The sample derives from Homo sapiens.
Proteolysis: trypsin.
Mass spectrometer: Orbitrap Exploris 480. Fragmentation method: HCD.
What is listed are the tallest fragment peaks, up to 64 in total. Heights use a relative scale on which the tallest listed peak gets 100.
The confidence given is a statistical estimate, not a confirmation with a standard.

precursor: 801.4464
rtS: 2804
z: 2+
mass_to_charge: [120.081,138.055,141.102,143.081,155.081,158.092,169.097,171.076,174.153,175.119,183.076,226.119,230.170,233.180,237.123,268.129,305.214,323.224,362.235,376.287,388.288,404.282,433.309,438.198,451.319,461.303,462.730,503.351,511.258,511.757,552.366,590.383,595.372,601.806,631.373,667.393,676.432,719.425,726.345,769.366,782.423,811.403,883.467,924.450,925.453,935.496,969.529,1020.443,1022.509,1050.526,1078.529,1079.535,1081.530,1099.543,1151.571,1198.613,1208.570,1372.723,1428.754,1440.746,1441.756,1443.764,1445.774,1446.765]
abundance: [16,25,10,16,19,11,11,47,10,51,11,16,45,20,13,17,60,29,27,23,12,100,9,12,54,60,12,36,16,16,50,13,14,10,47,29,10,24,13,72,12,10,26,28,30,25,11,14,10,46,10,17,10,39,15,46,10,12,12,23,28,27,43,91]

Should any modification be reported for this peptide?
Yes. The peptide carries the following: a TMTpro tag on the N-terminus, deamidation on N6 and a TMTpro tag on K9.

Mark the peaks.
y_1 +K(tmtpro): 451.319
y_2 +T: 552.366
y_3 +D: 667.393
y_4 +N(deam): 782.423
y_5 +T: 883.467
y_7 +SE: 1099.543
y_8 +V: 1198.613
b_1 +(tmtpro)-V: 404.282
b_2 +V: 503.351
b_3 +S: 590.383
b_4 +E: 719.425
b_6 +TN(deam): 935.496
b_7 +D: 1050.526
b_8 +T: 1151.571
y_1-H2O: 433.309
y_7-H2O: 1081.530
a_1: 376.287
intact tag: 305.214

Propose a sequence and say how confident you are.
(tmtpro)-VVSETN(deam)DTK(tmtpro) (very high)

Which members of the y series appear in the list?
y1, y2, y3, y4, y5, y7 and y8.

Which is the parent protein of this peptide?
Keratin, type I cytoskeletal 18 (KRT18, P05783), residues 418 to 426.

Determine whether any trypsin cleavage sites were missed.
No, none.